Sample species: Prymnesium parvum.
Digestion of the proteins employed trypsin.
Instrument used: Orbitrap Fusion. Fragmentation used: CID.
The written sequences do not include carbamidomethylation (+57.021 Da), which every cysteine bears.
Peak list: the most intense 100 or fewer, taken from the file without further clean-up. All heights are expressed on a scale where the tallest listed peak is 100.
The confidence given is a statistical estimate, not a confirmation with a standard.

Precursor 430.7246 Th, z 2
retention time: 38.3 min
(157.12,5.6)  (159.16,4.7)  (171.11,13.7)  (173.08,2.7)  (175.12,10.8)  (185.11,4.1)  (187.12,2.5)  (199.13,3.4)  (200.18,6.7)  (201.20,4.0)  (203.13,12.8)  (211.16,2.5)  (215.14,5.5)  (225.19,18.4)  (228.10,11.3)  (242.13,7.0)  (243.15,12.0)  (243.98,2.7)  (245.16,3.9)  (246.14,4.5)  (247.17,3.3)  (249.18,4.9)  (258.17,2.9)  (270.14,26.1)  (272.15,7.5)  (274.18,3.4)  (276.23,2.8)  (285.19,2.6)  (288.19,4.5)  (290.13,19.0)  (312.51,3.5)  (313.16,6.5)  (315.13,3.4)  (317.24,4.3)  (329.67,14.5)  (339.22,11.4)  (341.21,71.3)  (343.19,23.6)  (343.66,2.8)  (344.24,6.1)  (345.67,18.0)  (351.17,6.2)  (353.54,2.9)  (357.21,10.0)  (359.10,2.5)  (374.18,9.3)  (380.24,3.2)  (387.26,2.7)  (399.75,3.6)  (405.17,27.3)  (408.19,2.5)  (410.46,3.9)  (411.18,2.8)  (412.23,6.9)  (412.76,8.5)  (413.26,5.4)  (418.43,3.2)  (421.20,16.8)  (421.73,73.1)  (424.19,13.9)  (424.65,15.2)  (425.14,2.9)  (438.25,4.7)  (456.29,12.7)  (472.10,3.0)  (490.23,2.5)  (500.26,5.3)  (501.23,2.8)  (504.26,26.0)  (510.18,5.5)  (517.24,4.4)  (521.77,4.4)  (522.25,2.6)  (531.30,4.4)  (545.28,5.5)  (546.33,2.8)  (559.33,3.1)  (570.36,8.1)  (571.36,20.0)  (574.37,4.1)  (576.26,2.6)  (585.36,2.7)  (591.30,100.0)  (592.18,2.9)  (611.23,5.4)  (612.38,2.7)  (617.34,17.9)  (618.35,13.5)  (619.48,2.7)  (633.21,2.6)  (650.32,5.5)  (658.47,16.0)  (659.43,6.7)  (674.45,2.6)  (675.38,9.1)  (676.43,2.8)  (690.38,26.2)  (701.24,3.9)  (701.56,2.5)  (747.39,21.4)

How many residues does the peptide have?
Its length is 8 residues.

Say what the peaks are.
171.11 -> b(2), 175.12 -> y(1), 345.67 -> y(6)^2, 357.21 -> b(4), 374.18 -> y(7)^2, 405.17 -> y(3), 421.73 -> prec-H2O^2, 456.29 -> b(5), 504.26 -> y(4), 591.30 -> y(5), 747.39 -> y(7)

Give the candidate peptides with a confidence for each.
{"LGVSVDDR": "99%"}